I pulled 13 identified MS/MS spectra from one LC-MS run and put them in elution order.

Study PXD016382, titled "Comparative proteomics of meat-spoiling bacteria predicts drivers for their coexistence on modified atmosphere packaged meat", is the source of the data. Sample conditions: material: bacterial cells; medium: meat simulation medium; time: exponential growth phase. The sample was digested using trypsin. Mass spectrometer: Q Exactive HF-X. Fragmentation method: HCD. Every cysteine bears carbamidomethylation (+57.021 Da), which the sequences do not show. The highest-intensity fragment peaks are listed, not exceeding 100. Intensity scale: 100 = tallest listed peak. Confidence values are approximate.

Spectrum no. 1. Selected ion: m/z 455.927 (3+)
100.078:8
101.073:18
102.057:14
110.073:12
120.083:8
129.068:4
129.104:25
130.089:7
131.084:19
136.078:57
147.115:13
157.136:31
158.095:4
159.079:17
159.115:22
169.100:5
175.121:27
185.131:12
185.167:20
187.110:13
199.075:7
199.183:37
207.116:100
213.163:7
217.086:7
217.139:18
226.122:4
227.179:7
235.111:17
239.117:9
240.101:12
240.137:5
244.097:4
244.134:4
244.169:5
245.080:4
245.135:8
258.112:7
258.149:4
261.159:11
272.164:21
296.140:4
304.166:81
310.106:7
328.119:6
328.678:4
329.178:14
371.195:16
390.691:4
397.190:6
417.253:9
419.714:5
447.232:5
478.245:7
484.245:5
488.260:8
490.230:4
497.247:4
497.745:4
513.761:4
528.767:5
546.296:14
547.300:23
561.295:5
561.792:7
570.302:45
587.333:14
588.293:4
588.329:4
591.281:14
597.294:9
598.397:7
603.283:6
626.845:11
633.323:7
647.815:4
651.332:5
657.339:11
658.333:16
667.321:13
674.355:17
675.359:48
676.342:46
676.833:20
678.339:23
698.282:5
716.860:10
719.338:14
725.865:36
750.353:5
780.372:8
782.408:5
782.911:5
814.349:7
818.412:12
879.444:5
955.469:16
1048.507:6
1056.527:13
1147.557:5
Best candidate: LIIDREHEVNK
Estimated confidence: probable
Competing matches: nothing close
Mods: none; Bond coverage: 5 of 10; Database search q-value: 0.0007
What each peak is: 102.057 (imm(E)), 110.073 (imm(H)), 129.104 (y1-H2O), 130.089 (y1-NH3), 131.084 (y2²⁺), 147.115 (y1), 199.183 (a2), 227.179 (b2), 244.134 (y2-NH3), 261.159 (y2), 513.761 (y8²⁺), 561.295 (y9-H2O²⁺), 561.792 (y9-NH3²⁺), 570.302 (y9²⁺), 626.845 (y10²⁺)

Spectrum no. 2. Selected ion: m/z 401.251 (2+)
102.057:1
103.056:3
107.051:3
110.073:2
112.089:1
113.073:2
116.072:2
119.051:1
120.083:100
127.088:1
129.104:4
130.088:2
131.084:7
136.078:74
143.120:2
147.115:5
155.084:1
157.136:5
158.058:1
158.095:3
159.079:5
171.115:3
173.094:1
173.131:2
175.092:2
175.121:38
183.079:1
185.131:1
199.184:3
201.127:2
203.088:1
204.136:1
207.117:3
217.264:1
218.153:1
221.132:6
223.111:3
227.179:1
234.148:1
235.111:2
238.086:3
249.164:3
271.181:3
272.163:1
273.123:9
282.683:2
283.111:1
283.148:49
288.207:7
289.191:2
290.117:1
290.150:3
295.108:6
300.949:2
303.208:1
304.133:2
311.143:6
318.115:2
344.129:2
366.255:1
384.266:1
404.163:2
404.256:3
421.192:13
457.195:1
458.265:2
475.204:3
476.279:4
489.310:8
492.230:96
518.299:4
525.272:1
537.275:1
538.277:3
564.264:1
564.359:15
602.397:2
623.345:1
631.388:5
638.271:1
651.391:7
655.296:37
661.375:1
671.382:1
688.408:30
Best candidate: IGLNTGVK
Estimated confidence: probable
Competing matches: nothing close
Mods: none; Bond coverage: 6 of 7; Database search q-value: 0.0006
What each peak is: 129.104 (y1-H2O), 130.088 (y1-NH3), 143.120 (a2), 147.115 (y1), 171.115 (b2), 303.208 (y3), 404.256 (y4), 518.299 (y5), 631.388 (y6), 671.382 (y7-NH3), 688.408 (y7)

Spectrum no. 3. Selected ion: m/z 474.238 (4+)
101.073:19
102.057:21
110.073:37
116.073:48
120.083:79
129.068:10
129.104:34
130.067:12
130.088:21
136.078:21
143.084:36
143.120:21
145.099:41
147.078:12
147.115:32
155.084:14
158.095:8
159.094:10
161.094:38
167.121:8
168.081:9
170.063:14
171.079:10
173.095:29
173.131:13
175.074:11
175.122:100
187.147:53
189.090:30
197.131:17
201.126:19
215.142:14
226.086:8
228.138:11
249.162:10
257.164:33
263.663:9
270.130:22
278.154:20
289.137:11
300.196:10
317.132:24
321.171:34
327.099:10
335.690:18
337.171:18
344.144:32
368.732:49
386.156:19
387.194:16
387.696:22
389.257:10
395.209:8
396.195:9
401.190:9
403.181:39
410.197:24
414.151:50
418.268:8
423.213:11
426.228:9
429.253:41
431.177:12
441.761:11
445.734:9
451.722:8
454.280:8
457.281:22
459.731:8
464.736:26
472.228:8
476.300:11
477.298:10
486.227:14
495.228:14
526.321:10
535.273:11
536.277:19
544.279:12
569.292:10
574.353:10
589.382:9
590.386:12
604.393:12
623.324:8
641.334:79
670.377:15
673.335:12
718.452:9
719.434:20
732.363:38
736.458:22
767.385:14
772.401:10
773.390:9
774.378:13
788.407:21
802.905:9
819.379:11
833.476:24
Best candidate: STTADSHLGHVFPDGPQK
Estimated confidence: probable
Competing matches: nothing close
Mods: none; Bond coverage: 8 of 17; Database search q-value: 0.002
What each peak is: 101.073 (imm(Q)), 110.073 (imm(H)), 120.083 (imm(F)), 129.104 (y1-H2O), 130.088 (y1-NH3), 147.115 (y1), 161.094 (a2), 171.079 (b2-H2O), 189.090 (b2), 257.164 (y2-H2O), 321.171 (y6²⁺), 395.209 (SHLG internal), 429.253 (y4), 495.228 (b10-H2O²⁺), 544.279 (y5), 569.292 (y16³⁺), 623.324 (y6-H2O), 641.334 (y6), 767.385 (y14²⁺), 788.407 (y7), 802.905 (y15²⁺)

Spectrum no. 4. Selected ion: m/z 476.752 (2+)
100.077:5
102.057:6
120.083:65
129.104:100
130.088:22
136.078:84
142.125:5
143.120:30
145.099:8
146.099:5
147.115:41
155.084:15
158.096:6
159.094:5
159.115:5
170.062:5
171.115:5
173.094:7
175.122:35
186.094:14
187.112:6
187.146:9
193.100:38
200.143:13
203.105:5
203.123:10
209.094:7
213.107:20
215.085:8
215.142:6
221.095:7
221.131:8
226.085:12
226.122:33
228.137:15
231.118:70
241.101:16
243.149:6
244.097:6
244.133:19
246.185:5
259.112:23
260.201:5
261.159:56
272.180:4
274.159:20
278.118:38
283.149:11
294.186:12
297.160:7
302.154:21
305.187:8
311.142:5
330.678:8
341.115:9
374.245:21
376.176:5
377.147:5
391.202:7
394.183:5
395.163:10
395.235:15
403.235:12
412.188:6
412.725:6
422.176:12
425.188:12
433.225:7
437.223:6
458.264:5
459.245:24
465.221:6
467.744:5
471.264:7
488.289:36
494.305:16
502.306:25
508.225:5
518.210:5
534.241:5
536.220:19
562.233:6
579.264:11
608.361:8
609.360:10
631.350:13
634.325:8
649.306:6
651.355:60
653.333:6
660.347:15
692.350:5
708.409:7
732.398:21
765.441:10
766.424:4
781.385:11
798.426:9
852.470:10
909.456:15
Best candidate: GYTEVLDR
Estimated confidence: probable
Competing matches: ENDVVTFK at M+1 - outside chance
Mods: none; Bond coverage: 5 of 7; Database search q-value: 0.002
What each peak is under the best match: 102.057 (imm(E)), 136.078 (imm(Y)), 158.096 (y1-NH3), 175.122 (y1), 193.100 (a2), 221.095 (b2), 403.235 (y3), 467.744 (parent-H2O²⁺), 502.306 (y4), 631.350 (y5), 732.398 (y6)

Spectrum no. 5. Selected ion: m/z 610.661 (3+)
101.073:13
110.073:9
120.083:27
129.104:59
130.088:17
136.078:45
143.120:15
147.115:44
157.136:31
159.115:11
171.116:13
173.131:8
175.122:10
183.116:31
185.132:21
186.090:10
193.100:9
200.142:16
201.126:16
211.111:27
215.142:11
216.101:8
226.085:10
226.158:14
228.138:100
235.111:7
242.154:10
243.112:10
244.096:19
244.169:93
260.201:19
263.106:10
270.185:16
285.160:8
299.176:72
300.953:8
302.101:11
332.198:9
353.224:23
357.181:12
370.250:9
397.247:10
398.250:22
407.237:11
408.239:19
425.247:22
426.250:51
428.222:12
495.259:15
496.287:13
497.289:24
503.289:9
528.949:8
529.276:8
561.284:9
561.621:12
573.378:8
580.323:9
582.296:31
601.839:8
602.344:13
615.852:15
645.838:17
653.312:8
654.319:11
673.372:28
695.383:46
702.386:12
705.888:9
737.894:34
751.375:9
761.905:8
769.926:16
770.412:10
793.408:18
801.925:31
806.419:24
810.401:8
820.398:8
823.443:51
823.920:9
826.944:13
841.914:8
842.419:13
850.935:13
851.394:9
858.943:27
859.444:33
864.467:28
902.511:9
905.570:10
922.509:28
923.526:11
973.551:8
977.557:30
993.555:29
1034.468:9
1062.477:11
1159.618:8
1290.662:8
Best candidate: INQEDAM[+15.9949]SRPIAEVLK
Estimated confidence: secure
Competing matches: nothing close
Mods: oxidation on M7; Bond coverage: 7 of 15; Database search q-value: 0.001
What each peak is: 101.073 (imm(Q)), 129.104 (y1-H2O), 130.088 (y1-NH3), 147.115 (y1), 200.142 (a2), 211.111 (b2-NH3), 228.138 (b2), 260.201 (y2), 615.852 (y11²⁺), 673.372 (y12²⁺), 737.894 (y13²⁺), 769.926 (y14-CH4SO²⁺), 793.408 (y14-NH3²⁺), 801.925 (y14²⁺), 826.944 (y15-CH4SO²⁺), 858.943 (y15²⁺), 859.444 (y15²⁺ isotope)
Likely co-fragmented peptide: LNAVQLSYNAK, charge 2, m/z 610.84; its peaks: 299.176 (b3), 332.198 (y3), 582.296 (y5), 695.383 (y6), 823.443 (y7), 922.509 (y8), 993.555 (y9)

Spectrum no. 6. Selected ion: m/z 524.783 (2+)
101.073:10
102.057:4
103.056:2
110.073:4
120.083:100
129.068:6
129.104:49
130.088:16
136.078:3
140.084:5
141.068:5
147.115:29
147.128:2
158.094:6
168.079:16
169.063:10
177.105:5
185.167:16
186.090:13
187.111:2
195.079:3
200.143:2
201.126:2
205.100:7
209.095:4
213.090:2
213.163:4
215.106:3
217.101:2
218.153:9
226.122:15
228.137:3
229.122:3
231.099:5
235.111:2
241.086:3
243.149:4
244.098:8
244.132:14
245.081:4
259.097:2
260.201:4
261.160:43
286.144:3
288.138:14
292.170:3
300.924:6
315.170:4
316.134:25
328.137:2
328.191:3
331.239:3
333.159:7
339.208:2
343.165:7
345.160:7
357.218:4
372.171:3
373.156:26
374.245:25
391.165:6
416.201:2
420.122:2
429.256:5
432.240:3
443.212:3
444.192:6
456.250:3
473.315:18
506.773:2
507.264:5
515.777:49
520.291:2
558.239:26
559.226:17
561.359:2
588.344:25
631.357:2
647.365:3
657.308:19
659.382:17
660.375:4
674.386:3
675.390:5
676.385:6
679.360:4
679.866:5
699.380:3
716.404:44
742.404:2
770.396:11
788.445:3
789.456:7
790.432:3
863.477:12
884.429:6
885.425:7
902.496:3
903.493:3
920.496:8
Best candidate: QGFGADVLNK
Estimated confidence: secure
Competing matches: nothing close
Mods: none; Bond coverage: 9 of 9; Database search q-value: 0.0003
What each peak is: 101.073 (a1), 120.083 (imm(F)), 129.068 (GA internal), 129.104 (y1-H2O), 130.088 (y1-NH3), 147.115 (y1), 158.094 (a2), 168.079 (b2-H2O), 169.063 (b2-NH3), 177.105 (GF-CO internal), 185.167 (VL-CO internal), 186.090 (b2), 187.111 (DV-CO internal), 200.143 (LN-CO internal), 205.100 (GF internal), 213.163 (VL internal), 215.106 (DV internal), 228.137 (LN internal), 243.149 (y2-H2O), 244.098 (GAD internal), 244.132 (y2-NH3), 261.160 (y2), 286.144 (ADV internal), 316.134 (b3-NH3), 328.191 (DVL internal), 333.159 (b3), 343.165 (GADV internal), 357.218 (y3-NH3), 372.171 (b4-H2O), 373.156 (b4-NH3), 374.245 (y3), 391.165 (FGAD internal), 432.240 (y8²⁺), 443.212 (b5-H2O), 444.192 (b5-NH3), 473.315 (y4), 515.777 (parent-H2O²⁺), 558.239 (b6-H2O), 559.226 (b6-NH3), 588.344 (y5), 657.308 (b7-H2O), 659.382 (y6), 699.380 (y7-NH3), 716.404 (y7), 770.396 (b8-H2O), 863.477 (y8), 885.425 (b9-NH3), 920.496 (y9)

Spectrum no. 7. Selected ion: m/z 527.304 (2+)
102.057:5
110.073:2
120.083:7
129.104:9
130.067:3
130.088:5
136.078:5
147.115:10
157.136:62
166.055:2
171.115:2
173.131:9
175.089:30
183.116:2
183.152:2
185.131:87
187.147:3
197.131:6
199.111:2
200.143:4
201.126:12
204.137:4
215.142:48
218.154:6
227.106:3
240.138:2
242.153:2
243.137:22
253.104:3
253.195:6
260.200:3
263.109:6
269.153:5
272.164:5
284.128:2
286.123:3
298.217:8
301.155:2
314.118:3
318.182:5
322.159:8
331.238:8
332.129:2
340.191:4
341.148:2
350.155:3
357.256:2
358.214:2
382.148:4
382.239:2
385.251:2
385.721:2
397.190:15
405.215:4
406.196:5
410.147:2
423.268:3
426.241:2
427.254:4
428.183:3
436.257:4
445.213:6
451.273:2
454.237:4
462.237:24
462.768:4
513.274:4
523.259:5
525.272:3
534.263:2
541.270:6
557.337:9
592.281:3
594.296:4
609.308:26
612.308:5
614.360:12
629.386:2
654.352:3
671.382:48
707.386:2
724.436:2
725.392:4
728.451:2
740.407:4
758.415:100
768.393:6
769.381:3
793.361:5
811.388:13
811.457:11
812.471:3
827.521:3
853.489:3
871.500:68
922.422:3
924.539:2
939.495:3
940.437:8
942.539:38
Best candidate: LESSTLYLK
Estimated confidence: probable
Competing matches: nothing close
Mods: none; Bond coverage: 5 of 8; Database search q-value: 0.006
What each peak is: 102.057 (imm(E)), 129.104 (y1-H2O), 130.088 (y1-NH3), 136.078 (imm(Y)), 147.115 (y1), 215.142 (a2), 243.137 (b2), 260.200 (y2), 423.268 (y3), 724.436 (y6)

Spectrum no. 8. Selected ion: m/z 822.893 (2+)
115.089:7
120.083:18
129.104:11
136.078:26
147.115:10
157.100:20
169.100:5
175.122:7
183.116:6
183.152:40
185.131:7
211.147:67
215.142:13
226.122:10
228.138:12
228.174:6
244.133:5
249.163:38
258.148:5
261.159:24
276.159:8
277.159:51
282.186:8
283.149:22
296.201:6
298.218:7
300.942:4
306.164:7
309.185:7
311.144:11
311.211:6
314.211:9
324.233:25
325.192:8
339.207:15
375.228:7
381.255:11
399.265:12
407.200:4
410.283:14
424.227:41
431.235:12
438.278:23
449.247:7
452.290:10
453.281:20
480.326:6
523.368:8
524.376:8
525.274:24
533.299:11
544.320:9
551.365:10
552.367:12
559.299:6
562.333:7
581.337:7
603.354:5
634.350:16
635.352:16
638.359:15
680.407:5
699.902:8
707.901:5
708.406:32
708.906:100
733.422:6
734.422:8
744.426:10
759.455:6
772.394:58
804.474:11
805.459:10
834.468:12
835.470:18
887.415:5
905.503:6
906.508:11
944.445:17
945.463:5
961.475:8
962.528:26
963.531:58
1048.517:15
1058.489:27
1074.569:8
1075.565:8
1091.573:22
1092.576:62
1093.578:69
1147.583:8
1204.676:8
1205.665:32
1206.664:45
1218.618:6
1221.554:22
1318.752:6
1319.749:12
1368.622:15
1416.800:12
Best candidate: IYFYNGDPEEIER
Estimated confidence: secure
Competing matches: nothing close
Mods: none; Bond coverage: 7 of 12; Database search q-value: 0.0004
What each peak is: 120.083 (imm(F)), 136.078 (imm(Y)), 175.122 (y1), 249.163 (a2), 277.159 (b2), 424.227 (b3), 772.394 (y6), 887.415 (y7), 944.445 (y8), 1058.489 (y9), 1221.554 (y10), 1368.622 (y11)
Likely co-fragmented peptide: VGAPLIEGATVTGTVEK, charge 2, m/z 821.47; its peaks: 147.115 (y1), 157.100 (b2), 228.138 (b3), 276.159 (y2), 325.192 (b4), 375.228 (y3), 438.278 (b5), 533.299 (y5), 551.365 (b6), 634.350 (y6), 680.407 (b7), 733.422 (y7), 834.468 (y8), 905.503 (y9), 962.528 (y10), 1091.573 (y11)

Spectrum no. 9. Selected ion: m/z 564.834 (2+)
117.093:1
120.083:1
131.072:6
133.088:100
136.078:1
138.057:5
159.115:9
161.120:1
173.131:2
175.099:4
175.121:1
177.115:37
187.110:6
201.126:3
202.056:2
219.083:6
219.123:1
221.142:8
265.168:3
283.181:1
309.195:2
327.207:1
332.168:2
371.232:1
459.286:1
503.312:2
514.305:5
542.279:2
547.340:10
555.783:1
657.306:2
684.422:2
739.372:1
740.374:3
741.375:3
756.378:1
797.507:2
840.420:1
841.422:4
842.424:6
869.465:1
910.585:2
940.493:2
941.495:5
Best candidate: AM[+15.9949]ILGIPNVGK
Estimated confidence: probable
Competing matches: nothing close
Mods: oxidation on M2; Bond coverage: 3 of 10; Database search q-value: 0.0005
What each peak is: 187.110 (y2-NH3), 219.083 (b2), 332.168 (b3), 514.305 (y5), 910.585 (y9)

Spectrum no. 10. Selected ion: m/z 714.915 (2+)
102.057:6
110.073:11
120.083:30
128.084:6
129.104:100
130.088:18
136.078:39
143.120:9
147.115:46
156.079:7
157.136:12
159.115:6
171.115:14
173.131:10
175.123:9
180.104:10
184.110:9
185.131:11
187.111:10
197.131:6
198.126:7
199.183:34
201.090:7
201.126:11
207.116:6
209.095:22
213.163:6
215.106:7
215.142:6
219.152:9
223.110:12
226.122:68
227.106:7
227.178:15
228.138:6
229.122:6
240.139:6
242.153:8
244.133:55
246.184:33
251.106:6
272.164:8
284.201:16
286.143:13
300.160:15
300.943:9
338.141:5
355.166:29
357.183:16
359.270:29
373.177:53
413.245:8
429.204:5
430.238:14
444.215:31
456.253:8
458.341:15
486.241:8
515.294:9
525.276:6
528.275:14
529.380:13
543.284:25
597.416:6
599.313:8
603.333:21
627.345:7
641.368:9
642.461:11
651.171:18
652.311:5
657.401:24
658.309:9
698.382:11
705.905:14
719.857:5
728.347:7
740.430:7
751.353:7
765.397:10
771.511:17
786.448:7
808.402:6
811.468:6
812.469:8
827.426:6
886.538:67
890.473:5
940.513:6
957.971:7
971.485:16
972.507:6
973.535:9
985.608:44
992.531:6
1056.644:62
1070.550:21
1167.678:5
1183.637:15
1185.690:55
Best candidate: DKEAVDELAVLVK
Estimated confidence: secure
Competing matches: nothing close
Mods: none; Bond coverage: 12 of 12; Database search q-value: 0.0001
What each peak is: 102.057 (imm(E)), 129.104 (y1-H2O), 130.088 (y1-NH3), 143.120 (AV-CO internal), 147.115 (y1), 157.136 (LA-CO internal), 171.115 (AV internal), 185.131 (LA internal), 187.111 (VD-CO internal), 201.090 (EA internal), 213.163 (VL internal), 215.106 (VD internal), 226.122 (b2-H2O), 227.106 (b2-NH3), 244.133 (b2), 246.184 (y2), 284.201 (LAV internal), 286.143 (AVD internal), 300.160 (EAV internal), 355.166 (b3-H2O), 359.270 (y3), 373.177 (b3), 413.245 (ELAV internal), 429.204 (DELA internal), 444.215 (b4), 458.341 (y4), 486.241 (b9²⁺), 515.294 (a5), 525.276 (b5-H2O), 529.380 (y5), 543.284 (b5), 642.461 (y6), 657.401 (y12²⁺), 658.309 (b6), 705.905 (parent-H2O²⁺), 771.511 (y7), 886.538 (y8), 971.485 (b9), 985.608 (y9), 1056.644 (y10), 1070.550 (b10), 1167.678 (y11-H2O), 1183.637 (b11), 1185.690 (y11)

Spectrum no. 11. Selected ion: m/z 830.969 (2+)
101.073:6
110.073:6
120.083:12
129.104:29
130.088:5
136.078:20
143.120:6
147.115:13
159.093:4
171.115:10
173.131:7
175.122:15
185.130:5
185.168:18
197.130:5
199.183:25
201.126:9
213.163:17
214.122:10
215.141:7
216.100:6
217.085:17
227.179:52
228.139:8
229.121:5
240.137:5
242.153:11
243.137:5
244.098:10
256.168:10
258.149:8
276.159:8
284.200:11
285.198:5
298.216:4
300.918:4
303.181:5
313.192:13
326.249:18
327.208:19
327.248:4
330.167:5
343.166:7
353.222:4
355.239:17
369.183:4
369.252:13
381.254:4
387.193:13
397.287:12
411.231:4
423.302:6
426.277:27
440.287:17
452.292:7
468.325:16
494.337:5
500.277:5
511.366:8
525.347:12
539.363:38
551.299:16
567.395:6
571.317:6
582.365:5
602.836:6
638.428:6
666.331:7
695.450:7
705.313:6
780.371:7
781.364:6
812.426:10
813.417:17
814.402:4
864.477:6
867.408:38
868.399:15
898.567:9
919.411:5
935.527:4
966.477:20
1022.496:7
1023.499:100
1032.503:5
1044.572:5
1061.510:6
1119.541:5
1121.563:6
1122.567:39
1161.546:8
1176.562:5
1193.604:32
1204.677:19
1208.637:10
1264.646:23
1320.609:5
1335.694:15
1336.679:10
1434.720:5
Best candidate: LLVAAAVGVSNDTFQR
Estimated confidence: secure
Competing matches: nothing close
Mods: none; Bond coverage: 13 of 15; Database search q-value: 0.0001
What each peak is: 101.073 (imm(Q)), 120.083 (imm(F)), 143.120 (VA-CO internal), 171.115 (VA internal), 175.122 (y1), 185.168 (LV-CO internal), 199.183 (a2), 213.163 (LV internal), 214.122 (AAA internal), 217.085 (DT internal), 227.179 (b2), 228.139 (AVG internal), 242.153 (VAA internal), 256.168 (VGV internal), 284.200 (LVA internal), 303.181 (y2), 313.192 (VAAA internal), 326.249 (b3), 327.208 (AVGV internal), 355.239 (LVAA internal), 397.287 (b4), 468.325 (b5), 511.366 (a6), 539.363 (b6), 551.299 (y4), 638.428 (b7), 666.331 (y5), 695.450 (b8), 780.371 (y6), 867.408 (y7), 966.477 (y8), 1023.499 (y9), 1122.567 (y10), 1193.604 (y11), 1264.646 (y12), 1335.694 (y13)

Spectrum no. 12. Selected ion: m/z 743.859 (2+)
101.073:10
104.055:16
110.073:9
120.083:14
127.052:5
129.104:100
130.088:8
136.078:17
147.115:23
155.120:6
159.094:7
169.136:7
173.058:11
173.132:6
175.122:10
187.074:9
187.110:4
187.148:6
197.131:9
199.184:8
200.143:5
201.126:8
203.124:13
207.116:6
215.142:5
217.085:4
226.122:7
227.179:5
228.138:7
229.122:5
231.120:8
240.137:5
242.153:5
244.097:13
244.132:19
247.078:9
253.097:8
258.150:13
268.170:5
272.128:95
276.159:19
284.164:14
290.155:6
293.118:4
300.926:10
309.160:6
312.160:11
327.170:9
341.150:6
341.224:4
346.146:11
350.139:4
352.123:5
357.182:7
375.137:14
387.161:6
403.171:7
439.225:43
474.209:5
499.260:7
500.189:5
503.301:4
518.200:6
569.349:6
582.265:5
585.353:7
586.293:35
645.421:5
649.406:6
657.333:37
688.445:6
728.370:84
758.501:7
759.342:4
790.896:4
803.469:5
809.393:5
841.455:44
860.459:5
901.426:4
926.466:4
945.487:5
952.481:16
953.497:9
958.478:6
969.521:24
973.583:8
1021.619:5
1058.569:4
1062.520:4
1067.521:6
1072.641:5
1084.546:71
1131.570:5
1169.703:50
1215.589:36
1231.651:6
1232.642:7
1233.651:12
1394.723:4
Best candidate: GDVMDQIAAFYEK
Estimated confidence: secure
Competing matches: nothing close
Mods: none; Bond coverage: 11 of 12; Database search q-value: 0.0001
What each peak is: 101.073 (imm(Q)), 104.055 (imm(M)), 120.083 (imm(F)), 129.104 (y1-H2O), 130.088 (y1-NH3), 136.078 (imm(Y)), 147.115 (y1), 173.058 (b2), 203.124 (VM-CO internal), 231.120 (VM internal), 242.153 (QI internal), 244.097 (DQ internal), 244.132 (a3), 247.078 (MD internal), 258.150 (y2-H2O), 272.128 (b3), 276.159 (y2), 290.155 (AAF internal), 293.118 (YE internal), 346.146 (DVM internal), 357.182 (DQI internal), 375.137 (MDQ internal), 403.171 (b4), 439.225 (y3), 474.209 (VMDQ internal), 500.189 (b5-H2O), 518.200 (b5), 586.293 (y4), 657.333 (y5), 728.370 (y6), 759.342 (b7), 841.455 (y7), 901.426 (b9), 969.521 (y8), 1067.521 (y9-NH3), 1084.546 (y9), 1215.589 (y10)

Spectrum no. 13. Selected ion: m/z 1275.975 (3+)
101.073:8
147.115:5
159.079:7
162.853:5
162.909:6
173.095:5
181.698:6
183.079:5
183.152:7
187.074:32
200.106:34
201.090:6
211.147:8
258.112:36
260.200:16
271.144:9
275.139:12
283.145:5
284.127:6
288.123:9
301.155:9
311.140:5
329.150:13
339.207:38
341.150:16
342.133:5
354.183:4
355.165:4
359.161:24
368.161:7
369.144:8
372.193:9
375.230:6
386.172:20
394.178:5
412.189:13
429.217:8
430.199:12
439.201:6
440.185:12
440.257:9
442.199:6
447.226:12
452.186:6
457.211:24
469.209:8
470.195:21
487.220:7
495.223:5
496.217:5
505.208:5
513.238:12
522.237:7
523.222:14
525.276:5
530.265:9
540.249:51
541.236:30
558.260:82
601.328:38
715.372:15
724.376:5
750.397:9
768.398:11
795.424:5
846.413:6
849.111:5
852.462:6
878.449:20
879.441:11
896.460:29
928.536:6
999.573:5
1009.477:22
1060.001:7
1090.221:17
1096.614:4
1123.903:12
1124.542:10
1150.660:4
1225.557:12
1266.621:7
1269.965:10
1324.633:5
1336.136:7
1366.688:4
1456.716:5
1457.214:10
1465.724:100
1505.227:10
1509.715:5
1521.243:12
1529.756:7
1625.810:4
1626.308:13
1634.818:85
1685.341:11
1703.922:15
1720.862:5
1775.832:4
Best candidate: GEAQATPLQPTSLSNLVTIEHENAVTDYMNPEDIK
Estimated confidence: secure
Competing matches: nothing close
Mods: none; Bond coverage: 20 of 34; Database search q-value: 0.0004
What each peak is: 101.073 (imm(Q)), 147.115 (y1), 159.079 (a2), 173.095 (AT internal), 183.079 (EA-H2O internal), 183.152 (PL-CO internal), 187.074 (b2), 200.106 (AQ internal), 201.090 (EA internal), 211.147 (PL internal), 258.112 (b3), 260.200 (y2), 271.144 (AQA internal), 283.145 (QAT-H2O internal), 301.155 (QAT internal), 311.140 (EAQ-H2O internal), 329.150 (EAQ internal), 339.207 (PLQ internal), 341.150 (NPE internal), 342.133 (PED internal), 368.161 (b4-H2O), 369.144 (b4-NH3), 372.193 (AQAT internal), 375.230 (y3), 386.172 (b4), 429.217 (a5), 439.201 (b5-H2O), 440.185 (b5-NH3), 440.257 (TPLQ internal), 457.211 (b5), 530.265 (a6), 540.249 (b6-H2O), 541.236 (b6-NH3), 558.260 (b6), 601.328 (y5), 715.372 (y6), 768.398 (b8), 846.413 (y7), 878.449 (b9-H2O), 896.460 (b9), 1009.477 (y8), 1060.001 (y18²⁺), 1225.557 (y10), 1266.621 (y22²⁺), 1269.965 (parent-H2O³⁺), 1324.633 (y11), 1366.688 (y24²⁺), 1456.716 (y26-H2O²⁺), 1457.214 (y26-NH3²⁺), 1465.724 (y26²⁺), 1509.715 (y13), 1521.243 (y27-NH3²⁺), 1529.756 (y27²⁺), 1625.810 (y29-H2O²⁺), 1626.308 (y29-NH3²⁺), 1634.818 (y29²⁺), 1685.341 (y30²⁺), 1720.862 (y31²⁺)